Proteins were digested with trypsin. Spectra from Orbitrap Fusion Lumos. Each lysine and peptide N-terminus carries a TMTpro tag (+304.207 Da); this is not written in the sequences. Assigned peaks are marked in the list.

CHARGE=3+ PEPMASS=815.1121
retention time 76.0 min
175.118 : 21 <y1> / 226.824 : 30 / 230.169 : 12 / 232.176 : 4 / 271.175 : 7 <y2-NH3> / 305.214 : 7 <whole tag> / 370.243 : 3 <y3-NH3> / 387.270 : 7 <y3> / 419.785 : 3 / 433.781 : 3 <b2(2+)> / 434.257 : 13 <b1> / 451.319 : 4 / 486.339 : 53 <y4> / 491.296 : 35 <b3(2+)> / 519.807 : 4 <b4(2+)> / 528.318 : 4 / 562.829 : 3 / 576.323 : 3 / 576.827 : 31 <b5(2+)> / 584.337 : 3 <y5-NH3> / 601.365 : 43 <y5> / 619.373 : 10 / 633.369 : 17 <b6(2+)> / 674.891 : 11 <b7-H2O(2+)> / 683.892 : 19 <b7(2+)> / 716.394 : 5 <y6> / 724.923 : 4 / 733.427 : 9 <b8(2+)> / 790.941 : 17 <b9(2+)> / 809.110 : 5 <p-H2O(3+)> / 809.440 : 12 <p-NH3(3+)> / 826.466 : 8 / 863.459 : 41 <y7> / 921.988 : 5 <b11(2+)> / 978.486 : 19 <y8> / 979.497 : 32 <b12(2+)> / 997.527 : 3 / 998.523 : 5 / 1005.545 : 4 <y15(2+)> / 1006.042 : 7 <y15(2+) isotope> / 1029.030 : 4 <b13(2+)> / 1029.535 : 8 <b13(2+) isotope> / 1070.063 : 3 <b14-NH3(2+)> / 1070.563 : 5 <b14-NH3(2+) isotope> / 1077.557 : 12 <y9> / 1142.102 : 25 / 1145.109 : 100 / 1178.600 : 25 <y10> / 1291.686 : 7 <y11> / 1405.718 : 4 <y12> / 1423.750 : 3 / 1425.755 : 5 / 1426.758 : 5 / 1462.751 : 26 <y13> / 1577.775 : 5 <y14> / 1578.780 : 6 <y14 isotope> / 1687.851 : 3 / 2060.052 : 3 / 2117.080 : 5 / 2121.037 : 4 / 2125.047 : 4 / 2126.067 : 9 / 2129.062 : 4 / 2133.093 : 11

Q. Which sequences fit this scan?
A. EKDGNITVDFDDVVIR
ID confidence: 99%
Alternative assignments: none in contention

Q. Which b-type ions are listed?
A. b1, b2, b3, b4, b5, b6, b7, b8, b9, b11, b12 and b13.

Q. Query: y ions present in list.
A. y1, y3, y4, y5, y6, y7, y8, y9, y10, y11, y12, y13, y14 and y15.

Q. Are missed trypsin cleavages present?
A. 1, on the C-terminal side of K2.